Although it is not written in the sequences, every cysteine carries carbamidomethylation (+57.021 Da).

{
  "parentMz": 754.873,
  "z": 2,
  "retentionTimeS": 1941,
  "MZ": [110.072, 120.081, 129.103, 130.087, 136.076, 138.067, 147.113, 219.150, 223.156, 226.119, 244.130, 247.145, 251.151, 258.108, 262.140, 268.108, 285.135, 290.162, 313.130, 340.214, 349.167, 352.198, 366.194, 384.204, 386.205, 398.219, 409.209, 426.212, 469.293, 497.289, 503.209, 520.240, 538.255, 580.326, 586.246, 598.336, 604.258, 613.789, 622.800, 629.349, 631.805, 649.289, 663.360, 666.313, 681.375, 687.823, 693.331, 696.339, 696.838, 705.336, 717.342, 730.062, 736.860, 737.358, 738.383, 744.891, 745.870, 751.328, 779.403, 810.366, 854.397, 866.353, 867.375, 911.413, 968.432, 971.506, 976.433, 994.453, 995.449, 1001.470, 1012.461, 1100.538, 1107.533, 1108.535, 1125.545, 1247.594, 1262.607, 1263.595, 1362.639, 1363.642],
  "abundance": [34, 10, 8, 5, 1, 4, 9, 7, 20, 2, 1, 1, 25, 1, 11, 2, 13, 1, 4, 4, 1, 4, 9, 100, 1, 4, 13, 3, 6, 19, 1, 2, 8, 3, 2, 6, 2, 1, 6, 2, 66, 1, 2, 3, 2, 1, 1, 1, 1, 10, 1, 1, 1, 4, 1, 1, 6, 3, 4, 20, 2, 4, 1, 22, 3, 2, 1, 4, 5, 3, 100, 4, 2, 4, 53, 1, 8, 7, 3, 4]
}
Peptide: VFHITTGSQEFDK 0.99
Mods: none
Monoisotopic mass: 1507.7307 Da
Bonds covered: 11 of 12
Protein: Meiotic recombination protein DMC1/LIM15 homolog (DMC1, Q14565)
Species: Homo sapiens
Observed mass: 1507.731 Da
Residues the ladder does not order: G7-S8
Peak identities:
- y1, 147.113
- y2, 262.140
- y3, 409.209
- y4, 538.255
- y5, 666.313
- y7, 810.366
- y8, 911.413
- y9, 1012.461
- y10, 1125.545
- y11, 1262.607
- y11++, 631.805
- y12++, 705.336
- b2, 247.145
- b3, 384.204
- b4, 497.289
- b5, 598.336
- b9, 971.506
- b10, 1100.538
- b12, 1362.639
- y1-H2O, 129.103
- y1-NH3, 130.087
- y2-H2O, 244.130
- y4-H2O, 520.240
- y5-NH3, 649.289
- y9-H2O, 994.453
- y10-H2O, 1107.533
- y11-H2O++, 622.800
- y12-H2O++, 696.339
- b3-H2O, 366.194
- b5-H2O, 580.326
- b6-H2O, 681.375
- a2, 219.150
- a4, 469.293
- precursor-H2O++, 745.870
- int HI-CO, 223.156
- int HI, 251.151
- int QE, 258.108
- int FH, 285.135
- int HIT, 352.198
- int FHI, 398.219
- imm(H), 110.072
- imm(F), 120.081
- y12-H2O++ iso1, 696.838
- b12 iso1, 1363.642

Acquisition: Sample species: Homo sapiens. How were the ions fragmented? By HCD.